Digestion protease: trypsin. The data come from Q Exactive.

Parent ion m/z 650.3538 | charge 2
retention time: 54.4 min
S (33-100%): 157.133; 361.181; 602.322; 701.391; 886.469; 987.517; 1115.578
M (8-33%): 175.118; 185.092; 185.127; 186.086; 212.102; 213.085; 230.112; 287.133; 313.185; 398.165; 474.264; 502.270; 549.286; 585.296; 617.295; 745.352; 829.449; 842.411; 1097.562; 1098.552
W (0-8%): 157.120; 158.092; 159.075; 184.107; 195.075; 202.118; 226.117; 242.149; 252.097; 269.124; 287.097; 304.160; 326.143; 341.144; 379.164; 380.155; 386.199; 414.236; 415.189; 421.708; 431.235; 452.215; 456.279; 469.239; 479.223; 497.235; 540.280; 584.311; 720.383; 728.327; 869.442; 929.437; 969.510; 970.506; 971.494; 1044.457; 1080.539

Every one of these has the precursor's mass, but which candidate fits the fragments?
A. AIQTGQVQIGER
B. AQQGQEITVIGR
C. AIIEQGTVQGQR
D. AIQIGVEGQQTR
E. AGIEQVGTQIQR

Result: A, AIQTGQVQIGER. Count of matched b and y ions: 13 for A, 1 for B, 3 for C, 5 for D and 2 for E.

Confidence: 0.99
Ion assignments:
m/z 157.133: a2
m/z 158.092: y1-NH3
m/z 159.075: int TG
m/z 175.118: y1
m/z 185.127: b2
m/z 186.086: int GQ
m/z 202.118: int QT-CO
m/z 212.102: int QT-H2O
m/z 230.112: int QT
m/z 242.149: int IQ
m/z 287.133: y2-NH3
m/z 304.160: y2
m/z 313.185: b3
m/z 361.181: y3
m/z 386.199: int TGQV
m/z 414.236: b4
m/z 415.189: int QTGQ
m/z 474.264: y4
m/z 549.286: y10-H2O 2+
m/z 584.311: y5-H2O
m/z 585.296: y5-NH3
m/z 602.322: y5
m/z 701.391: y6
m/z 829.449: y7
m/z 869.442: y8-NH3
m/z 886.469: y8
m/z 969.510: y9-H2O
m/z 987.517: y9
m/z 1097.562: y10-H2O
m/z 1098.552: y10-NH3
m/z 1115.578: y10